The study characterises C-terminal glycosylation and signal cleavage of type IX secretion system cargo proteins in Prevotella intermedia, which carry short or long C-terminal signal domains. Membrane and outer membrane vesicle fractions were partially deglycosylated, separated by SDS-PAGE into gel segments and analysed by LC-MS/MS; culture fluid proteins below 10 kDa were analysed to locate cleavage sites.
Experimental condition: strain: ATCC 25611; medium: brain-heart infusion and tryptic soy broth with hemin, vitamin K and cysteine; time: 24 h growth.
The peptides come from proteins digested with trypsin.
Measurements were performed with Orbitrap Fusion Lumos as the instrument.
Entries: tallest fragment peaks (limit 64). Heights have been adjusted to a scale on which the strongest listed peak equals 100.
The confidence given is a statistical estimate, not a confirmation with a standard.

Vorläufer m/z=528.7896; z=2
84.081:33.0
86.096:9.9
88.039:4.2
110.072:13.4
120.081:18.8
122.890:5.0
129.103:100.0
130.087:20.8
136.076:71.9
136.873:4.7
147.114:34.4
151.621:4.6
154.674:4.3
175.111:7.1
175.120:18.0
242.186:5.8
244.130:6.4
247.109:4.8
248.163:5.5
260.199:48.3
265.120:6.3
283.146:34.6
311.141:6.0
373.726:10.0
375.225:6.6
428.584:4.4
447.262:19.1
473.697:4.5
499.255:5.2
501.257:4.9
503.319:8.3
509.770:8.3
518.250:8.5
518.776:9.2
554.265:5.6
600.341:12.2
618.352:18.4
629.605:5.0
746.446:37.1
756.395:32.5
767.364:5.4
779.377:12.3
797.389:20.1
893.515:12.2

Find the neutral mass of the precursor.
Result 1055.565 Da; calc: (m/z − 1.00728) × 2.

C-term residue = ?
K = lysine.

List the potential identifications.
YFKDKDLK - confident

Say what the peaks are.
147.114  y1 +K
260.199  y2 +L
375.225  y3 +D
503.319  y4 +K
618.352  y5 +D
746.446  y6 +K
373.726  y6^2
893.515  y7 +F
447.262  y7^2
311.141  b2 +YF
554.265  b4 +KD
797.389  b6 +KD
129.103  y1-H2O
130.087  y1-NH3
242.186  y2-H2O
600.341  y5-H2O
779.377  b6-H2O
283.146  a2
244.130  internal KD
84.081  imm K-NH3
86.096  imm L/I
88.039  imm D
120.081  imm F
136.076  imm Y

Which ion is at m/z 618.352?
m/z 618.352 is labelled y5, which refers to the last 5 residues (DKDLK), charge 1+.

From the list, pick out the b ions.
b2, b4 and b6.

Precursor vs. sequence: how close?
The m/z calculates to 528.7898, so the error is -0.5 ppm.